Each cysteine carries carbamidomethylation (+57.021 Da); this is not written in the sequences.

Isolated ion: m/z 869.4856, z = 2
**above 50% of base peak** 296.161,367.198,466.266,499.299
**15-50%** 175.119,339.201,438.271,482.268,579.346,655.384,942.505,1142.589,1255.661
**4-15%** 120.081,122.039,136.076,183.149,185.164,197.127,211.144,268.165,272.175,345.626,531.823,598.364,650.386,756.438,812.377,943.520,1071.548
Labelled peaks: {"y1 +R": 175.119, "y4 +PLN": 499.299, "y5 +V": 598.364, "y6 +G": 655.384, "y7 +T": 756.438, "y8 +W": 942.505, "y9 +E": 1071.548, "y10 +A": 1142.589, "y11 +I": 1255.661, "y4-NH3": 482.268, "b3-NH3": 296.161, "b4-NH3": 367.198, "b5-NH3": 466.266, "b6-NH3": 579.346, "b7-NH3": 650.386, "PL-CO internal": 183.149, "VP internal": 197.127, "PL internal": 211.144}
Candidate peptides:
1. QIAAVIAEWTGVPLNR: 99%
Modified residues: none | Calculated mass: 1736.9574 Da | Intensity explained: 81% | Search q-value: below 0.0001 | From protein: Probable ATPase (PMI0740, B4ET52) | Position in protein: 580-595 | Species: Proteus mirabilis

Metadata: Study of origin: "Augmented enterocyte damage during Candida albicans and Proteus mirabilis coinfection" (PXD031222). The study's record names Candida albicans and Proteus mirabilis HI4320. Sample details: strain: HI4320; medium: KBM cell culture medium; treatment: none (unconditioned medium); time: 5 h. Digestion protease: trypsin. Measured on Q Exactive HF.